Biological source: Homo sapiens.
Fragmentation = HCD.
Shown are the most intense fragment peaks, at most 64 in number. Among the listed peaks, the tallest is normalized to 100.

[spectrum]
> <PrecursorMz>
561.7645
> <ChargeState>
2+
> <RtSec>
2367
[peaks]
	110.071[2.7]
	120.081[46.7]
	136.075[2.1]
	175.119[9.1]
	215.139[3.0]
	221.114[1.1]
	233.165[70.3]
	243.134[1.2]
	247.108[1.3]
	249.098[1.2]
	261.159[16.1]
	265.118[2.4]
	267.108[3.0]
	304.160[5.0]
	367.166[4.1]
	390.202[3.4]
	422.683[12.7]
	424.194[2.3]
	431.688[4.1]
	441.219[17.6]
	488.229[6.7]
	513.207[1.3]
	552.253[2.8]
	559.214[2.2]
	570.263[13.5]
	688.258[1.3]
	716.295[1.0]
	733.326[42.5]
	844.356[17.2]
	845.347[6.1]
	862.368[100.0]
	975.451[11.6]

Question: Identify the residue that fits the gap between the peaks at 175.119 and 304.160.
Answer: Difference 129.041, in line with glutamate (E) (residue mass 129.043).

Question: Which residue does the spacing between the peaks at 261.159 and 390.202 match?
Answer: Gap of 129.043 observed, consistent with residue mass 129.043 for glutamate (E).

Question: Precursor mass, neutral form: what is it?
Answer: 1121.514 Da. Working: subtract the proton mass 1.00728 from the m/z, then multiply by 2.

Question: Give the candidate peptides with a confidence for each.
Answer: FIEYEHER
How sure: 99%

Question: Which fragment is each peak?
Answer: {"175.12": "y1", "304.16": "y2", "441.22": "y3", "570.26": "y4", "733.33": "y5", "367.17": "y5++", "862.37": "y6", "431.69": "y6++", "975.45": "y7", "488.23": "y7++", "261.16": "b2", "390.20": "b3", "424.19": "y3-NH3", "552.25": "y4-H2O", "716.30": "y5-NH3", "844.36": "y6-H2O", "845.35": "y6-NH3", "422.68": "y6-H2O++", "233.17": "a2", "215.14": "int. IE-CO", "243.13": "int. IE", "249.10": "int. EH-H2O", "267.11": "int. EH", "559.21": "int. EYEH", "110.07": "Imm-H", "120.08": "Imm-F", "136.08": "Imm-Y"}

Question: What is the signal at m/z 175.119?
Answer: m/z 175.119 represents y1, namely the last residue (R), charge 1+.

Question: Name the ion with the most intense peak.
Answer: At m/z 862.368: y6, corresponding to the last 6 residues (EYEHER), charge 1+.